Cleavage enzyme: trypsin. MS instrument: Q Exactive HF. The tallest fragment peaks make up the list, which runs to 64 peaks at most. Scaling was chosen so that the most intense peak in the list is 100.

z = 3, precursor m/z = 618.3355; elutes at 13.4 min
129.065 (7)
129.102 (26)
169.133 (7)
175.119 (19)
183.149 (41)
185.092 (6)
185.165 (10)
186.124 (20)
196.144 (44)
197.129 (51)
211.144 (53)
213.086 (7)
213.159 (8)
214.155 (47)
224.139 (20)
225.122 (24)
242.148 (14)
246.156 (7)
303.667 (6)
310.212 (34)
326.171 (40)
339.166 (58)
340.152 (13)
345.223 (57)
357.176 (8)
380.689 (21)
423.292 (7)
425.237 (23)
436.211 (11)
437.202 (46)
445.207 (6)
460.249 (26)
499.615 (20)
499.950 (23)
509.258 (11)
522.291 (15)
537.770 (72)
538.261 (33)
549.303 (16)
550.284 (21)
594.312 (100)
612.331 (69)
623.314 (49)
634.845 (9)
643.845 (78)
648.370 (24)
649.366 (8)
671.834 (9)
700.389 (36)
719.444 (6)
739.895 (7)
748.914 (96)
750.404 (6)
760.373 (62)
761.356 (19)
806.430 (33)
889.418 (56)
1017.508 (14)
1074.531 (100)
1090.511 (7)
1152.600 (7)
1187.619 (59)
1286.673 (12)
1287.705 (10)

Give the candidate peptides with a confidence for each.
1) QLDPLVIGKEHYDVAR 0.99

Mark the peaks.
175.119 y1 | 183.149 int(PL-28) | 185.092 int(DP-28) | 185.165 int(LV-28) | 186.124 int(GK) | 211.144 int(PL) | 213.086 int(DP) | 213.159 int(LV) | 214.155 a2 | 224.139 b2-18 | 225.122 b2-17 | 242.148 b2 | 246.156 y2 | 310.212 int(PLV) | 326.171 int(LDP) | 339.166 b3-18 | 340.152 b3-17 | 345.223 y3 | 357.176 b3 | 380.689 y6^2+ | 425.237 int(DPLV) | 437.202 b4-17 | 445.207 y7^2+ | 460.249 y4 | 499.615 y13^3+ | 499.950 y13^3+ isotope | 509.258 y8^2+ | 537.770 y9^2+ | 549.303 b5-18 | 550.284 b5-17 | 594.312 y10^2+ | 612.331 parent-18^3+ | 623.314 y5 | 634.845 y11-18^2+ | 643.845 y11^2+ | 648.370 b6-18 | 700.389 y12^2+ | 748.914 y13^2+ | 760.373 y6 | 806.430 y14^2+ | 889.418 y7 | 1017.508 y8 | 1074.531 y9 | 1187.619 y10 | 1286.673 y11